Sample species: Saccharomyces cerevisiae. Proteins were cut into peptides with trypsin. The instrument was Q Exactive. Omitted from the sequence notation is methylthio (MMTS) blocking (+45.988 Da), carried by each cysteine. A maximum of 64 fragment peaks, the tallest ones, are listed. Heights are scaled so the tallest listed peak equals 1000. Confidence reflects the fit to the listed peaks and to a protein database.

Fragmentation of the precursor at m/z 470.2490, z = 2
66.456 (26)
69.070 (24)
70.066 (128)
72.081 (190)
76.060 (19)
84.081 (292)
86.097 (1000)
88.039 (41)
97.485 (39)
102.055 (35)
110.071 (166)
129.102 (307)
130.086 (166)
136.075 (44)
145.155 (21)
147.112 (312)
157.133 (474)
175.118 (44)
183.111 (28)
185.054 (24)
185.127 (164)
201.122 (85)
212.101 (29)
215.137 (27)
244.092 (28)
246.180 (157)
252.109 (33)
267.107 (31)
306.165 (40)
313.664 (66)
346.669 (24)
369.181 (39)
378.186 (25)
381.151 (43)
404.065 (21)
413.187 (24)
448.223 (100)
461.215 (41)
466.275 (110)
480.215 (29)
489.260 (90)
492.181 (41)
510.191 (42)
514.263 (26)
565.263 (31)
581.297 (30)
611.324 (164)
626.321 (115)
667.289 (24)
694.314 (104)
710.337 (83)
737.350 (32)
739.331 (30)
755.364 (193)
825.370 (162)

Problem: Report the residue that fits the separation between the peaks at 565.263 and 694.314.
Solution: The step is 129.051; glutamate (E) has residue mass 129.043 and matches it.

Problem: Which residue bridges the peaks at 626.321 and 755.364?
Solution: A residue mass of 129.043, that of glutamate (E), matches the observed gap of 129.043.

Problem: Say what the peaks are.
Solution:
immonium V 72.081
immonium K-NH3 84.081
immonium L/I 86.097
immonium E 102.055
immonium H 110.071
y1-H2O+ 129.102
y1-NH3+ 130.086
y1+ 147.112
a2+ 157.133
b2+ 185.127
NE internal 244.092
y2+ 246.180
HN internal 252.109
EH internal 267.107
y5++ 313.664
y6-H2O++ 369.181
y6++ 378.186
EHN internal 381.151
HNEV internal 480.215
y4+ 489.260
EHNE internal 510.191
b5+ 565.263
y5+ 626.321
b6+ 694.314
y6-H2O+ 737.350
y6+ 755.364

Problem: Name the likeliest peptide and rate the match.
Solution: ALEHNEVK
Reliability: high, 99%

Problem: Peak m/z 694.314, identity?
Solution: The peak at m/z 694.314 belongs to b6+, i.e. the first 6 residues (ALEHNE), charge 1+.

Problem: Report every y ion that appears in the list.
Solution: y1, y2, y4, y5 and y6.

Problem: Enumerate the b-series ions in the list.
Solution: b2, b5 and b6.

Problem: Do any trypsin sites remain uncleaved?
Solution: None were missed.